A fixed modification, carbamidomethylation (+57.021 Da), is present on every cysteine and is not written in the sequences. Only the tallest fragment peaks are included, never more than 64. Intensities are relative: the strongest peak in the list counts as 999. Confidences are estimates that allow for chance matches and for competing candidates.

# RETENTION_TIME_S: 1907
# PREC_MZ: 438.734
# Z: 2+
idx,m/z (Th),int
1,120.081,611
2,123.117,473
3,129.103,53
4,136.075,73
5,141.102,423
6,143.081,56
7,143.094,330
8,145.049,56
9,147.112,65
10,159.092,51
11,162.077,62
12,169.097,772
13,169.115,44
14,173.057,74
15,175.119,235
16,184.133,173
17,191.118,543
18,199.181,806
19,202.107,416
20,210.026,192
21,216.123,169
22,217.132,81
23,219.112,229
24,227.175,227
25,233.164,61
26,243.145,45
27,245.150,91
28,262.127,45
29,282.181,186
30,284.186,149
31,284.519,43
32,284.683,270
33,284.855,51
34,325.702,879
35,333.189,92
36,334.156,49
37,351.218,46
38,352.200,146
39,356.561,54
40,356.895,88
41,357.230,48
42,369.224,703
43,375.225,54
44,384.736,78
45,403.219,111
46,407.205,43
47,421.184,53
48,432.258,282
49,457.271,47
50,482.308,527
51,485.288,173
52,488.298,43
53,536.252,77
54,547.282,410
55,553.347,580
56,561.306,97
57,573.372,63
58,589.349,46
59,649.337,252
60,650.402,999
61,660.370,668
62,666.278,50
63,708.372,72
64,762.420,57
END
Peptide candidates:
* APFWVEK | probable
Elemental formula: C44H61N9O10
Calculated mass: 875.4541 Da
Backbone bonds with an ion: 5 of 6
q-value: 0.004
Source protein: Probable protein kinase UbiB (ubiB, P0A6A1)
Residues: 454-460
Protein's organism: Escherichia coli
Observed mass: 875.453 Da
Annotated peaks:
147.11  y1
375.23  y3
561.31  y4
708.37  y5
403.22  y6++
169.10  b2
129.10  y1-H2O
141.10  a2
120.08  imm(F)
159.09  imm(W)

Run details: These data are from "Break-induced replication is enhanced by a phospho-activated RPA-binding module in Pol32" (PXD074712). Species listed for the study: Escherichia coli and Saccharomyces cerevisiae. The proteins underwent trypsin digestion. The spectra come from Orbitrap Exploris 480, and fragmentation was by HCD.